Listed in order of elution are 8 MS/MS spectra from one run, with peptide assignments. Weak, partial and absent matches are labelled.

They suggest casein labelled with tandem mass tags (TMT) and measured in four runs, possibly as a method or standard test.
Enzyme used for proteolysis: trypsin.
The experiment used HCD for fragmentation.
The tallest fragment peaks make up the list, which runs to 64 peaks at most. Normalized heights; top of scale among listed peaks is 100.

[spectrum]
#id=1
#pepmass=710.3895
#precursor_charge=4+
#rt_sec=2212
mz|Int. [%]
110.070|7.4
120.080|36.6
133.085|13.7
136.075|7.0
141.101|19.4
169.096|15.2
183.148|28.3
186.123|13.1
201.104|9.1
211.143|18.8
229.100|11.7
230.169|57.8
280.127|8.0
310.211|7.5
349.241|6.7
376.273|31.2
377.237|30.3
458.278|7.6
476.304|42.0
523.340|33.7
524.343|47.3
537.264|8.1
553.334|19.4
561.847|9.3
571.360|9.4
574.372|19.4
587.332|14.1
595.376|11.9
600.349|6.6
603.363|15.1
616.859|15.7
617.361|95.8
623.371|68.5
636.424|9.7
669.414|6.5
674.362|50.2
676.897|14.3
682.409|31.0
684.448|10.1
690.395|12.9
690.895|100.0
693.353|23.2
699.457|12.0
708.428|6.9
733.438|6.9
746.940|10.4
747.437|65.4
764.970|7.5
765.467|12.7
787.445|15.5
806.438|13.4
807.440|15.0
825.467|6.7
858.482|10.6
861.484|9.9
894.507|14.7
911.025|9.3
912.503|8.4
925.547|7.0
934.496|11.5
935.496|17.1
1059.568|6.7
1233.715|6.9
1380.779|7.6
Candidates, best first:
  [TMT6plex]-K[TMT6plex]IEFEQFLPMMQAISN[Ammonia-loss]NK[TMT6plex] [35%]
  [TMT6plex]-K[TMT6plex]IEFEQFLPMMQAISNN[Ammonia-loss]K[TMT6plex] [35%]
The peaks do not settle the modification site.
Fragment assignments (best match): 376.273 = y1; 587.332 = y3; 674.362 = y4; 787.445 = y5; 858.482 = y6; 553.334 = b5++; 1233.715 = b6; 617.361 = b6++; 1380.779 = b7; 690.895 = b7++; 747.437 = b8++; 861.484 = b10++; 120.080 = F immonium; 230.169 = tag ion

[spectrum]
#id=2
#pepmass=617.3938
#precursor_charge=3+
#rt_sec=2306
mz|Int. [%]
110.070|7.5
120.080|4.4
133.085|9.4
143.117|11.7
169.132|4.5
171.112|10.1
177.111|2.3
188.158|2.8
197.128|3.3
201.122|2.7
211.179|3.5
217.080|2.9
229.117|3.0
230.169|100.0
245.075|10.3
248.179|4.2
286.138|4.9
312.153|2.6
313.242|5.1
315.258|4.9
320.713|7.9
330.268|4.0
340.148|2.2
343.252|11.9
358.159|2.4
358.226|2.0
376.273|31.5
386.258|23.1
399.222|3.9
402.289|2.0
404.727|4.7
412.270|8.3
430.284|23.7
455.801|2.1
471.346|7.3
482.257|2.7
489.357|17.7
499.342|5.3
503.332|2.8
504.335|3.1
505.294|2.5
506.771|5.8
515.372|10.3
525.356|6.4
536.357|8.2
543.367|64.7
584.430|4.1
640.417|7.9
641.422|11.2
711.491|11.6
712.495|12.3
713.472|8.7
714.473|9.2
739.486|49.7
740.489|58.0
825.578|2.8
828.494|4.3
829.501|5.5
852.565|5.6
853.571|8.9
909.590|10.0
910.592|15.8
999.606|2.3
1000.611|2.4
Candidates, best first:
  [TMT6plex]-ISLPVIGLDE[Dehydrated]LLK[TMT6plex] [35%]
  [TMT6plex]-ISLPVIGLDE[Dehydrated]ILK[TMT6plex] [35%]
  [TMT6plex]-ISLPVIGLD[Dehydrated]ELLK[TMT6plex] [10%]
Fragment assignments (best match): 376.273 = y1; 489.357 = y2; 713.472 = y4; 828.494 = y5; 343.252 = b1; 430.284 = b2; 543.367 = b3; 640.417 = b4; 739.486 = b5; 852.565 = b6; 909.590 = b7; 471.346 = y2-H2O; 584.430 = y3-H2O; 412.270 = b2-H2O; 525.356 = b3-H2O; 315.258 = a1; 402.289 = a2; 515.372 = a3; 711.491 = a5; 286.138 = internal GLD; 340.148 = internal LDE[Dehydrated]; 399.222 = internal IGLD; 230.169 = tag ion

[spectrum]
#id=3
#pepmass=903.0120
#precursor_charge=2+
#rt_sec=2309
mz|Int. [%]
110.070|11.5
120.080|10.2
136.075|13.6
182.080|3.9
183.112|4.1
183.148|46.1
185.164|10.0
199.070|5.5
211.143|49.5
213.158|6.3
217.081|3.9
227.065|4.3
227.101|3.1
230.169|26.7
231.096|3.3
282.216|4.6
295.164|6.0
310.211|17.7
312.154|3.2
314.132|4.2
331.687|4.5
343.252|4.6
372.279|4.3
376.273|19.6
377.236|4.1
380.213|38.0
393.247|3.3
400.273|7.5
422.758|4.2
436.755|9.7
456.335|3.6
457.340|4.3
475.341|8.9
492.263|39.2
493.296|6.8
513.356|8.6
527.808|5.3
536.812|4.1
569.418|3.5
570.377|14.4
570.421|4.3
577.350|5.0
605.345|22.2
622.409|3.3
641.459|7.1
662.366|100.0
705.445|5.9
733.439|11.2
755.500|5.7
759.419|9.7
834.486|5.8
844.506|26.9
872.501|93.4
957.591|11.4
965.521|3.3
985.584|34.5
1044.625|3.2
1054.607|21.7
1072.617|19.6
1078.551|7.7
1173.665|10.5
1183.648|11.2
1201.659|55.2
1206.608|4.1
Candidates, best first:
  [TMT6plex]-FDLGPLLSEPLVLY [99%]
Calculated monoisotopic mass: 1804.0225 Da
Fragment assignments: 182.080 = y1; 295.164 = y2; 377.236 = b1; 492.263 = b2; 605.345 = b3; 662.366 = b4; 759.419 = b5; 872.501 = b6; 985.584 = b7; 1072.617 = b8; 1201.659 = b9; 1054.607 = b8-H2O; 1183.648 = b9-H2O; 577.350 = a3; 844.506 = a6; 957.591 = a7; 1044.625 = a8; 1173.665 = a9; 183.148 = internal PL-CO; 185.164 = internal LV-CO; 199.070 = internal SE-H2O; 211.143 = internal PL; 213.158 = internal LV; 217.081 = internal SE; 227.101 = internal EP; 310.211 = internal PLV; 314.132 = internal SEP; 120.080 = F immonium; 136.075 = Y immonium; 230.169 = tag ion

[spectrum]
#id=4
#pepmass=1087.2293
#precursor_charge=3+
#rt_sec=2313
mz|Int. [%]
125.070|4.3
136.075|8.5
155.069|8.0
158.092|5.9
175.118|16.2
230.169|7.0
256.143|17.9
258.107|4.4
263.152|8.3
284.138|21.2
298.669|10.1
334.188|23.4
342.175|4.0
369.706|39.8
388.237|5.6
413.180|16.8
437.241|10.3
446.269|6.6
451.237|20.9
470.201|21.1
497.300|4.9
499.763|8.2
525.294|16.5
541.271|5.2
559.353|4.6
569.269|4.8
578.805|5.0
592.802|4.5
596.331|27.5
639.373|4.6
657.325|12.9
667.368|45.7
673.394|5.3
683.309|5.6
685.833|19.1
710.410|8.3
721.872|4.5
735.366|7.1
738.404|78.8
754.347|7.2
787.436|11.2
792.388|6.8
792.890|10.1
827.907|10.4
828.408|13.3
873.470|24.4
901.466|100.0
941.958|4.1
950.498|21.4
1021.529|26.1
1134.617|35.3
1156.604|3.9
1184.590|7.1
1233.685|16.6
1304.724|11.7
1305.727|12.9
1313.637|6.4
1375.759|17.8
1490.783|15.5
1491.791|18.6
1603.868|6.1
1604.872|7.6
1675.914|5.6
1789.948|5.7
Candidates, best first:
  [TMT6plex]-ASHAAAYPWEGVNALDAAVLAYNNLSALR isolated at M+2 [99%]
Calculated monoisotopic mass: 3256.6832 Da
Fragment assignments: 175.118 = y1; 446.269 = y4; 559.353 = y5; 673.394 = y6; 787.436 = y7; 950.498 = y8; 1021.529 = y9; 1134.617 = y10; 1233.685 = y11; 1304.724 = y12; 1375.759 = y13; 1490.783 = y14; 1603.868 = y15; 388.237 = b2; 525.294 = b3; 263.152 = b3++; 596.331 = b4; 298.669 = b4++; 667.368 = b5; 334.188 = b5++; 738.404 = b6; 369.706 = b6++; 901.466 = b7; 451.237 = b7++; 499.763 = b8++; 1184.590 = b9; 592.802 = b9++; 1313.637 = b10; 657.325 = b10++; 685.833 = b11++; 735.366 = b12++; 792.388 = b13++; 827.907 = b14++; 941.958 = b16++; 158.092 = y1-NH3; 497.300 = a3; 639.373 = a5; 710.410 = a6; 873.470 = a7; 1156.604 = a9; 256.143 = internal PW-CO; 258.107 = internal DAA; 284.138 = internal PW; 342.175 = internal NNL; 413.180 = internal PWE; 470.201 = internal PWEG; 569.269 = internal PWEGV; 683.309 = internal PWEGVN; 136.075 = Y immonium; 230.169 = tag ion; 792.890 = b13++ isotope; 828.408 = b14++ isotope; 1305.727 = y12 isotope; 1491.791 = y14 isotope; 1604.872 = y15 isotope

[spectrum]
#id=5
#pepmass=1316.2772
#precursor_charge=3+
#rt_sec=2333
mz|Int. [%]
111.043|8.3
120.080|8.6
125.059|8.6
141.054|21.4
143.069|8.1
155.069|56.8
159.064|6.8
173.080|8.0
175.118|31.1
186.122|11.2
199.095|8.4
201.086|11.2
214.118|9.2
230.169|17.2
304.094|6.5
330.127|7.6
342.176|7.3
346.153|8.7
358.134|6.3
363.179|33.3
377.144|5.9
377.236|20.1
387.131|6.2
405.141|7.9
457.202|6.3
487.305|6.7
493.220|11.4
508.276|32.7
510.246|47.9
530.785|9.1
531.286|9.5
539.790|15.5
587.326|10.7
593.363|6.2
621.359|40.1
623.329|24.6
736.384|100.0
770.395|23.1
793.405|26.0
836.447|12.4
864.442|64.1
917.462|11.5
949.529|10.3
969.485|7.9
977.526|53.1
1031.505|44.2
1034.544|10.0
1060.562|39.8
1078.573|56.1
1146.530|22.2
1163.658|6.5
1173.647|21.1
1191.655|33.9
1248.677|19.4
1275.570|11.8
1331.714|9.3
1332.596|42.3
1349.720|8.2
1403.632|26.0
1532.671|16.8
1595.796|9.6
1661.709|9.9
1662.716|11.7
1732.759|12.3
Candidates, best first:
  [TMT6plex]-FMLN[Deamidated]GALTIGTM[Oxidation]DGANVEMAEEAGEDNFFIFGMR isolated at M+2 [90%]
Calculated monoisotopic mass: 3943.7980 Da
Fragment assignments: 175.118 = y1; 363.179 = y3; 510.246 = y4; 623.329 = y5; 770.395 = y6; 917.462 = y7; 1031.505 = y8; 1146.530 = y9; 1275.570 = y10; 1332.596 = y11; 1403.632 = y12; 1532.671 = y13; 1661.709 = y14; 1732.759 = y15; 1662.716 = y31++; 377.236 = b1; 508.276 = b2; 621.359 = b3; 736.384 = b4; 793.405 = b5; 864.442 = b6; 977.526 = b7; 1078.573 = b8; 1191.655 = b9; 1248.677 = b10; 1349.720 = b11; 346.153 = y3-NH3; 493.220 = y4-NH3; 1060.562 = b8-H2O; 1173.647 = b9-H2O; 1331.714 = b11-H2O; 593.363 = a3; 836.447 = a6; 949.529 = a7; 1163.658 = a9; 186.122 = internal NV-CO; 201.086 = internal AE; 214.118 = internal NV; 330.127 = internal AEE; 342.176 = internal GANV; 358.134 = internal DGAN; 377.144 = internal DNF; 120.080 = F immonium; 230.169 = tag ion

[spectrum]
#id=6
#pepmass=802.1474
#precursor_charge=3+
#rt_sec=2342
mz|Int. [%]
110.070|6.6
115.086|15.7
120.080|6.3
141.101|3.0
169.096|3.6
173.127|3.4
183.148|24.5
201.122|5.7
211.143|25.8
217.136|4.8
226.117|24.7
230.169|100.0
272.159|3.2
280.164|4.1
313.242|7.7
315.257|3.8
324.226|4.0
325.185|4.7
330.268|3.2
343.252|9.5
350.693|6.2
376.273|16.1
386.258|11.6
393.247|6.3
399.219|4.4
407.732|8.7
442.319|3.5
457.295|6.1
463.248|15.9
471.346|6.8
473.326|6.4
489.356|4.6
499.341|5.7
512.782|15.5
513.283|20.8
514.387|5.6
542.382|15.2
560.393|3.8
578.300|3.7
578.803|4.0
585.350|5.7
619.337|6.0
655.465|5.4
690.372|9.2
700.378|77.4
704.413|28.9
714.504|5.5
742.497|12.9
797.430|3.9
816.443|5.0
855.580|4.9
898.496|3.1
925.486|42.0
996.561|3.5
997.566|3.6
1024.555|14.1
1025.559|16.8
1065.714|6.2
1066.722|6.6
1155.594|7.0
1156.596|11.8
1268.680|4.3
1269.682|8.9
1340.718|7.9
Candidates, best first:
  [TMT6plex]-INQDPQVMLAPLIS[Dehydrated]IALK[TMT6plex] [25%]
Fragment assignments: 376.273 = y1; 489.356 = y2; 560.393 = y3; 742.497 = y5; 855.580 = y6; 1065.714 = y8; 343.252 = b1; 457.295 = b2; 585.350 = b3; 700.378 = b4; 797.430 = b5; 925.486 = b6; 1024.555 = b7; 1155.594 = b8; 1268.680 = b9; 471.346 = y2-H2O; 542.382 = y3-H2O; 655.465 = y4-H2O; 315.257 = a1; 996.561 = a7; 324.226 = internal PLI; 325.185 = internal PQV; 393.247 = internal PLIS[Dehydrated]; 230.169 = tag ion; 997.566 = a7 isotope; 1025.559 = b7 isotope; 1066.722 = y8 isotope

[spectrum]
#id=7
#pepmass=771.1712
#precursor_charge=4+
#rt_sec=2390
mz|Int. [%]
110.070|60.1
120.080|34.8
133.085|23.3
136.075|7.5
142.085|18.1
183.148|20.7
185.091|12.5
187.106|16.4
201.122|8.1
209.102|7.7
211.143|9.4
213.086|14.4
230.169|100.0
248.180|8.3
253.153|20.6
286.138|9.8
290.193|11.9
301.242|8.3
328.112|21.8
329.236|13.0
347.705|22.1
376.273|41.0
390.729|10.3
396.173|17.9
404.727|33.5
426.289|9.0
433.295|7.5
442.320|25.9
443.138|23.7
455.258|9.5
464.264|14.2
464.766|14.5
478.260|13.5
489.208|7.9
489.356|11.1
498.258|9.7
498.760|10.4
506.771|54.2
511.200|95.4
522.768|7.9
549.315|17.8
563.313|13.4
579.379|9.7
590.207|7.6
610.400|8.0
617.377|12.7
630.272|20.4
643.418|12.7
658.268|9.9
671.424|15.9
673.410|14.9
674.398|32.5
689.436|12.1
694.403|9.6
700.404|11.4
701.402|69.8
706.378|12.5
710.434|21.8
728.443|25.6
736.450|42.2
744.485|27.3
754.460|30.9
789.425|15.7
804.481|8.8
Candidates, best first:
  [TMT6plex]-VIHDNFGIVEGLMTTVYAITATQK[TMT6plex] isolated at M+2 [65%]
  [TMT6plex]-VIHDNFGIVEGLMTTVYAITATQ[Deamidated]K[TMT6plex] isolated at M+1 [10%]
Either deamidation, or the instrument picked a heavier isotope.
Fragment assignments (best match): 376.273 = y1; 329.236 = b1; 442.320 = b2; 579.379 = b3; 290.193 = b3++; 694.403 = b4; 347.705 = b4++; 404.727 = b5++; 478.260 = b6++; 506.771 = b7++; 563.313 = b8++; 498.258 = b7-NH3++; 301.242 = a1; 286.138 = internal VEG; 110.070 = H immonium; 120.080 = F immonium; 136.075 = Y immonium; 230.169 = tag ion; 498.760 = b7-NH3++ isotope

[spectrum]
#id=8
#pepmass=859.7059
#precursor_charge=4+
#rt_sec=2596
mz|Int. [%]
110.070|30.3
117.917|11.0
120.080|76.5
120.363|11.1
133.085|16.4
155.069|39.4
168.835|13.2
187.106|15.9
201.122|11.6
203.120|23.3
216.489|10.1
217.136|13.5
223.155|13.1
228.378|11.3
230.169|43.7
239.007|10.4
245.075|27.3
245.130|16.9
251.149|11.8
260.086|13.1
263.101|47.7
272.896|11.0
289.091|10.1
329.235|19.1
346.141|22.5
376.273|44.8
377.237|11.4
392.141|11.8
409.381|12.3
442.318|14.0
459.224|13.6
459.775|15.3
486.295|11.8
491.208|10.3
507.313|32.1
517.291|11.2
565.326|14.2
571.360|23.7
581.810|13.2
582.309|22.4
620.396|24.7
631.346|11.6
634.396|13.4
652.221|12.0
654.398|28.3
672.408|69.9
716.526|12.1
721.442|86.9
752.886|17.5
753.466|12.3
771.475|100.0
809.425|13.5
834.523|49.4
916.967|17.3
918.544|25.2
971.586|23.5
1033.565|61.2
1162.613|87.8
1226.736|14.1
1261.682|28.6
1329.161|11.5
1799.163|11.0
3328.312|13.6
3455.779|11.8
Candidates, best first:
  [TMT6plex]-VLETVFDEVIMVDVLDSGDSAHLTLMK[TMT6plex] isolated at M+1 [99%]
Calculated monoisotopic mass: 3433.8130 Da
Fragment assignments: 376.273 = y1; 507.313 = y2; 620.396 = y3; 721.442 = y4; 834.523 = y5; 971.586 = y6; 486.295 = y6++; 565.326 = y8++; 329.235 = b1; 442.318 = b2; 571.360 = b3; 672.408 = b4; 771.475 = b5; 918.544 = b6; 1033.565 = b7; 1162.613 = b8; 1261.682 = b9; 654.398 = b4-H2O; 753.466 = b5-H2O; 201.122 = internal TV; 217.136 = internal IM-CO; 223.155 = internal HL-CO; 245.075 = internal DE; 245.130 = internal IM; 251.149 = internal HL; 260.086 = internal DSG; 263.101 = internal FD; 346.141 = internal MVD; 392.141 = internal FDE; 459.224 = internal IMVD; 491.208 = internal VFDE; 110.070 = H immonium; 120.080 = F immonium; 230.169 = tag ion